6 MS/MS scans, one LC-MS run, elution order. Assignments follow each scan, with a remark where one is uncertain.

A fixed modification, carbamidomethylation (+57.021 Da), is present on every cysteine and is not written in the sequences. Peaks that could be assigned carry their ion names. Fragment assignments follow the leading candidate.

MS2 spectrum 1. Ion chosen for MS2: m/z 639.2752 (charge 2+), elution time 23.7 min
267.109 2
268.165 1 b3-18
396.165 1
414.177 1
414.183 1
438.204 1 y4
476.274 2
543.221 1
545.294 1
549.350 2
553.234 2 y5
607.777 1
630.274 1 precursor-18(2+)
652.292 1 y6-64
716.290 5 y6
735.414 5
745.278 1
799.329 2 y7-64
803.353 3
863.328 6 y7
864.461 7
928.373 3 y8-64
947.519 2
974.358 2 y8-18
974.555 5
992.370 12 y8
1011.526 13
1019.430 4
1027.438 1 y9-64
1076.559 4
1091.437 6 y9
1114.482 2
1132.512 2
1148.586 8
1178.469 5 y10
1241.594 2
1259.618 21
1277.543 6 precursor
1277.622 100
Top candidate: VSVEM(ox)YDM(ox)SGK
Conf.: 99%
Chemical formula: C52H84N12O21S2

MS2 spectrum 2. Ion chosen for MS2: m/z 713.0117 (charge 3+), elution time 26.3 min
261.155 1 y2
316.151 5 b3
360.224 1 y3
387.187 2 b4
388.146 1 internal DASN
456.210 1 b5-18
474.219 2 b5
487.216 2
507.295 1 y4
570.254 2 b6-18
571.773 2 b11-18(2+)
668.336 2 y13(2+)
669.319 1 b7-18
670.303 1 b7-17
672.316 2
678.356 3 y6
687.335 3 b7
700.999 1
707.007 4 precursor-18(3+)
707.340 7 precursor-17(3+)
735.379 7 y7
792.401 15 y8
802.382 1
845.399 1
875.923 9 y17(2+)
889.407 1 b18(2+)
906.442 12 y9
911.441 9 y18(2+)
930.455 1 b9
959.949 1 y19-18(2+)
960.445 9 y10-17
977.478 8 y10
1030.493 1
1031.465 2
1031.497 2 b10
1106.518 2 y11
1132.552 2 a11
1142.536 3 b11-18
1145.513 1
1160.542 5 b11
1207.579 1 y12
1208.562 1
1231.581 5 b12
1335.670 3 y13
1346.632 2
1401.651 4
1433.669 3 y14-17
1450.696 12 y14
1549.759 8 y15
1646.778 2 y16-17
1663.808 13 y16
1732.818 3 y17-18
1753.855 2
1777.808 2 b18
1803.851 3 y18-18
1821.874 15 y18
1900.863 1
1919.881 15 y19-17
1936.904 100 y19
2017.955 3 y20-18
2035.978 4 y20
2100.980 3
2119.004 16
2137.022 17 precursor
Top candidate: TVDASNVDKTEANGGGNFVNK
Conf.: 99%
Chemical formula: C88H141N27O35
Protein match: T9SS C-terminal target domain-containing protein (D1632_04700, A0A3M7LCL1)
Position in protein: 72-92
Species: Chryseobacterium nematophagum

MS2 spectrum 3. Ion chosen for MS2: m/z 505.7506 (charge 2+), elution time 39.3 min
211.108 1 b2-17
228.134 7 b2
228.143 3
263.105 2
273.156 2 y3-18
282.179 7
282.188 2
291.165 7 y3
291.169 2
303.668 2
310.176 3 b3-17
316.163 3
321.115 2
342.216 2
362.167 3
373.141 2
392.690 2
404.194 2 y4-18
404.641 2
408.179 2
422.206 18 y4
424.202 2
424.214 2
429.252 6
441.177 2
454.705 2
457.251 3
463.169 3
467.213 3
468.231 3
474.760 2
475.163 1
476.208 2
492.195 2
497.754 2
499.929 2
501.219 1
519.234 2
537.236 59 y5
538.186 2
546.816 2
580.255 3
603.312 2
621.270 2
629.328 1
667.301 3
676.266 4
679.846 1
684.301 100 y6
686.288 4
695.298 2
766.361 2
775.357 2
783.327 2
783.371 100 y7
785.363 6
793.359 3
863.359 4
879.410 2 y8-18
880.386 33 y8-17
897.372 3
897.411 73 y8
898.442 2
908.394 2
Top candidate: INVFDMSGK
Conf.: 99%
Chemical formula: C44H71N11O14S

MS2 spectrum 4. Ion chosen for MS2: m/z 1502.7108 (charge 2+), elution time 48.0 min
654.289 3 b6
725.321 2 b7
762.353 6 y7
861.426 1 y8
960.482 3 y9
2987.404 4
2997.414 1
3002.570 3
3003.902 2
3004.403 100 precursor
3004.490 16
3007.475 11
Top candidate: DNNPNVAQQETQYAEQTIVVGNDGPFR
Conf.: 60%
Close rivals: other [40%]

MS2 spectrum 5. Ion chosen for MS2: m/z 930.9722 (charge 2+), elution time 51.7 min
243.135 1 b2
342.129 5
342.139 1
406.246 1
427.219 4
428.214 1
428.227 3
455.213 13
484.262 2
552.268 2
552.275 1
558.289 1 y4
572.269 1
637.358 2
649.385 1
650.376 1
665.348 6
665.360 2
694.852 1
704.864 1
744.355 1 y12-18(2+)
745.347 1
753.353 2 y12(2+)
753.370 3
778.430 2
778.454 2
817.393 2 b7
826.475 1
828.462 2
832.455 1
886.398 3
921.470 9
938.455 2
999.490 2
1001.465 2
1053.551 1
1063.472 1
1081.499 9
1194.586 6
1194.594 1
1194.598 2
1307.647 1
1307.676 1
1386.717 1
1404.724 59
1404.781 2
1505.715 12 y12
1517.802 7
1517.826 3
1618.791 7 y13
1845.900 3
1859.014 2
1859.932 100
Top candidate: IELPYNSNLMQFTYK
Conf.: 90%
Chemical formula: C86H129N19O25S

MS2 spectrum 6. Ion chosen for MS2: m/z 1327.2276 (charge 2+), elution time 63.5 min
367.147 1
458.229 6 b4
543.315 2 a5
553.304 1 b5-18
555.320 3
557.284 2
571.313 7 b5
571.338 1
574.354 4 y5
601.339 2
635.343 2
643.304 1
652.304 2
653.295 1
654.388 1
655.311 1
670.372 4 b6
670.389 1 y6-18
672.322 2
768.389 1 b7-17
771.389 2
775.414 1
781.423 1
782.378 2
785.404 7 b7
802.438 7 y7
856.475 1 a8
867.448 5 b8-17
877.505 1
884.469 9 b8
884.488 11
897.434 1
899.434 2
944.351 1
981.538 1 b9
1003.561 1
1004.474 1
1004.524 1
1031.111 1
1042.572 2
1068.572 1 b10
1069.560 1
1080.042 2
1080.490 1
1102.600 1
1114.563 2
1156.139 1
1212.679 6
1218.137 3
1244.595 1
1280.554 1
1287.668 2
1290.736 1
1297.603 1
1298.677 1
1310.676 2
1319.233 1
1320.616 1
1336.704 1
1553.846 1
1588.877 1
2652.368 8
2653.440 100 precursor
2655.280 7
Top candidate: TEINIVDVPSAVQSVVSLNNINSLK
Conf.: 90%
Chemical formula: C115H197N31O40

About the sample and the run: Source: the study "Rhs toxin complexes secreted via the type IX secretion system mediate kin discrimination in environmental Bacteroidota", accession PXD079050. The origin of the sample is Chryseobacterium nematophagum. The sample: material: culture supernatant (secreted proteins); genotype: wild type; time: overnight culture; extract: TCA precipitation. Digest: trypsin. Instrument | timsTOF HT.